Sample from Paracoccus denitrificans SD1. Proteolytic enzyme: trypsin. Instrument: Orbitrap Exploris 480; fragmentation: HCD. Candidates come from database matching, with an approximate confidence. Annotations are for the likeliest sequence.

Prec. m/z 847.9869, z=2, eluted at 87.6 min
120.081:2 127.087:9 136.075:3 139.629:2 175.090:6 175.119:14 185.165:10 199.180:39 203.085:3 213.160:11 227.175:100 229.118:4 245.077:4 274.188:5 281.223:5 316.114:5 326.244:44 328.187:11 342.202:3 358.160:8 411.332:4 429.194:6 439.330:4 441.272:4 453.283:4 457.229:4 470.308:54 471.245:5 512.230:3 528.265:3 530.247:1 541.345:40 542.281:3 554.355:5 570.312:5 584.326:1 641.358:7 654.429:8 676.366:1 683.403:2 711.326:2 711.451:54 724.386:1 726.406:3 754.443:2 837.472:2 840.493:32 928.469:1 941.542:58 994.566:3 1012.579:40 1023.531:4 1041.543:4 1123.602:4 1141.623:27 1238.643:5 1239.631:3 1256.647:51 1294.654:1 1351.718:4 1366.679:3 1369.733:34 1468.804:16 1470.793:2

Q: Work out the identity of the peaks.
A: y1 (175.119); internal-LV-CO (185.165); a2 (199.180); internal-LV (213.160); b2 (227.175); internal-LD (229.118); internal-DE (245.077); y2 (274.188); internal-DEA (316.114); b3 (326.244); internal-VLD (328.187); internal-LDE (358.160); a4 (411.332); b4 (439.330); internal-LVLD (441.272); y4-NH3 (453.283); internal-VLDE (457.229); y4 (470.308); y5 (541.345); b5 (554.355); y6 (654.429); y13-H2O++ (676.366); b6 (683.403); y7 (711.451); b8-H2O (837.472); y8 (840.493); y9 (941.542); y10-H2O (994.566); y10 (1012.579); b10-H2O (1023.531); b10 (1041.543); y11-H2O (1123.602); y11 (1141.623); y12-H2O (1238.643); y12-NH3 (1239.631); y12 (1256.647); y13-H2O (1351.718); y13 (1369.733); y14 (1468.804)

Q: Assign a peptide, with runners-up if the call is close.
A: LLVLDEATEGLAPVVR (99%)